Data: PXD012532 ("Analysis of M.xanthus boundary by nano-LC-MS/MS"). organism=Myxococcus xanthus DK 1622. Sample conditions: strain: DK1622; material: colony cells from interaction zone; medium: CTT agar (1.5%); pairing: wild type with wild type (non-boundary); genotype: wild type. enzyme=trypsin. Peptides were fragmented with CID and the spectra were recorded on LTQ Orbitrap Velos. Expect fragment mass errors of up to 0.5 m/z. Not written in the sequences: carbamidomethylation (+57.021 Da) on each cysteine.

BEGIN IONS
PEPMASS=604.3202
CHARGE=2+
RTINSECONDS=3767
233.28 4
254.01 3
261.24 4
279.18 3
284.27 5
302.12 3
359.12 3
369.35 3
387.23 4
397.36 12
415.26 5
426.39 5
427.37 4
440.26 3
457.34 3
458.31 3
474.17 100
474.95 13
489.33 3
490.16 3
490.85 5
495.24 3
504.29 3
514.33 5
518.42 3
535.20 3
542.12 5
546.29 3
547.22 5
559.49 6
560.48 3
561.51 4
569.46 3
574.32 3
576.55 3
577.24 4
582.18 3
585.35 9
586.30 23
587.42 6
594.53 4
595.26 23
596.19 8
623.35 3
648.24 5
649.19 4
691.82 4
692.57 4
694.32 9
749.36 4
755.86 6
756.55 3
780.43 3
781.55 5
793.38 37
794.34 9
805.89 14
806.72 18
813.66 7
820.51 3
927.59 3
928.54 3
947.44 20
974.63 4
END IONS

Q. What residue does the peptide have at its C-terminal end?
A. K, lysine.

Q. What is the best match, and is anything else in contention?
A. FLPGVAPYESK [probable]

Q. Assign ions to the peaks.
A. 261.24 is b2+, 387.23 is a4+, 397.36 is y7++ or b4-H2O+, 415.26 is b4+, 474.17 is y9++, 514.33 is b5+, 585.35 is b6+, 595.26 is p-H2O++, 623.35 is y5+, 694.32 is y6+, 793.38 is y7+, 794.34 is y7+ isotope, 947.44 is y9+, 974.63 is b9+

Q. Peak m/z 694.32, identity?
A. m/z 694.32 is identified as y6+, representing the last 6 residues (APYESK), charge 1+.